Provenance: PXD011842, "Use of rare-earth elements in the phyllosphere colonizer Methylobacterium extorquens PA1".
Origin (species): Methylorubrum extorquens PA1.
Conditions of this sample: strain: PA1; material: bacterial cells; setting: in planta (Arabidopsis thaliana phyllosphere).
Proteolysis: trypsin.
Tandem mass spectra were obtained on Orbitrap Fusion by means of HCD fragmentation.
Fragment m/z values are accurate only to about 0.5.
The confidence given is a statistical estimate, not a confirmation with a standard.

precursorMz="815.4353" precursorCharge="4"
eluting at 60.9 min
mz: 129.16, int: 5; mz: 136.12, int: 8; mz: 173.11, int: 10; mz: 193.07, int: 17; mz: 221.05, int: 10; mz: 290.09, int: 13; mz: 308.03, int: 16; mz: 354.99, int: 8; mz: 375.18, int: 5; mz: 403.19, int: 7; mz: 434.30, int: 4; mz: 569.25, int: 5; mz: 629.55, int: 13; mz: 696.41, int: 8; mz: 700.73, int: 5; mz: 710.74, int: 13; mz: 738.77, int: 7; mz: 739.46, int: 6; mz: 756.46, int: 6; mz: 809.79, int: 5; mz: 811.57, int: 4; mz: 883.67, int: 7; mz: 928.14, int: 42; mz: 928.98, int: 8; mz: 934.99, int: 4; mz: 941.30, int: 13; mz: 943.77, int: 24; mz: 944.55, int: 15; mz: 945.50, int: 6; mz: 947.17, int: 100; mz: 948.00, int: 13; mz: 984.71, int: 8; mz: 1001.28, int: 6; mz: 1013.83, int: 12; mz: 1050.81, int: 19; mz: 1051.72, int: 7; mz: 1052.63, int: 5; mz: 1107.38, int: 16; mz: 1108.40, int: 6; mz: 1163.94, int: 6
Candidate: GYSIGPDDQLIVDPEKTTSLGKPIGKDSSLK
Chance of being right: 0.90
Monoisotopic mass: 3257.7031 Da | Precursor error: +2.8 ppm | Matched intensity: 66% | Backbone bonds with an ion: 10 of 30 | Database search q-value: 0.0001 | Residues whose order the peaks leave open: G1-Y2, P6-Q9, P14-D27, S28-K31
Fragment assignments: 129.16 y1-H2O | 136.12 Y immonium | 193.07 a2 | 221.05 b2 | 290.09 b3-H2O | 308.03 b3 | 434.30 y4 | 629.55 y18^3 | 700.73 y20^3 | 928.14 y26^3 | 943.77 y18^2 | 947.17 y27^3 | 984.71 y28^3 | 1001.28 y19^2 | 1013.83 y29^3 | 1050.81 y20^2 | 1107.38 y21^2 | 1163.94 y22^2